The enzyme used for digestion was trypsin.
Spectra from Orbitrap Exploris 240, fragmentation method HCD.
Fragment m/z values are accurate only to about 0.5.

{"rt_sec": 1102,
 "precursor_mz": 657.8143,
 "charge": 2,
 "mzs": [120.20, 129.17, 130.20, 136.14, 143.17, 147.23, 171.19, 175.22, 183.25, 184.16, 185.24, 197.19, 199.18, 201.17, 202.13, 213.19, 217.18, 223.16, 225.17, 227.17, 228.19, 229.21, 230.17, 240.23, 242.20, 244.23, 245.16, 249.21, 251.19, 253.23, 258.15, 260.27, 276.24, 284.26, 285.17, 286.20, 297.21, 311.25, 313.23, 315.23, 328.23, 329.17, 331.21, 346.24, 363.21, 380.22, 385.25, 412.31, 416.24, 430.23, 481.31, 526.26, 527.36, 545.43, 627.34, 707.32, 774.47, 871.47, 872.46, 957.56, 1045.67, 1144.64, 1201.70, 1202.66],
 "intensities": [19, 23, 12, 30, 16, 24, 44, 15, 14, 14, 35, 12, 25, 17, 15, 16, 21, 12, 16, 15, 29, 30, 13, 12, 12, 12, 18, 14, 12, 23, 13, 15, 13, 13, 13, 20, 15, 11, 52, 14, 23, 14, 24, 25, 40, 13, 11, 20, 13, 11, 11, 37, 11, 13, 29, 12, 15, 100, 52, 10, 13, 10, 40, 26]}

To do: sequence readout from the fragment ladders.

Precursor m/z = 657.8143, charge = 2+, neutral mass = 1313.614 Da.

Stepping through the y ions from the C-terminus, beginning from water plus a proton (19.018):
y1 147.23: +128.21 = K/Q
y2 276.24: +129.01 = E
y3 363.21: +86.97 = S
y4 526.26: +163.05 = Y
y5 627.34: +101.08 = T
y6 774.47: +147.13 = F
y7 871.47: +97.00 = P
y ion 1144.64: +273.17 = possibly S + W
y ion 1201.70: +57.06 = G
Step from the last y ion to MH+: 112.92 = L/I

Beginning at a proton (1.007), read the b ions from the N-terminus:
b2 171.19: +170.18 = possibly A + V, or G + L/I
b3 228.19: +57.00 = G
b4 315.23: +87.04 = S

b 315.23 plus y 871.47 differs from the neutral mass plus two protons by 128.93 = E

IGGSEPFTYSEK, calculated mass 1313.614 Da, is the peptide that was matched. Note that the steps do not separate L from I or K from Q.

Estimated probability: 99%
Ion assignments: imm. F (120.20), y1-H2O (129.17), imm. Y (136.14), a2 (143.17), y1 (147.23), b2 (171.19), b3 (228.19), y2-H2O (258.15), y2 (276.24), b4-H2O (297.21), b4 (315.23), y3-NH3 (346.24), y3 (363.21), a5 (416.24), y4 (526.26), y4 isotope (527.36), y5 (627.34), y6 (774.47), y7 (871.47), y7 isotope (872.46), y10 (1144.64), y11 (1201.70), y11 isotope (1202.66)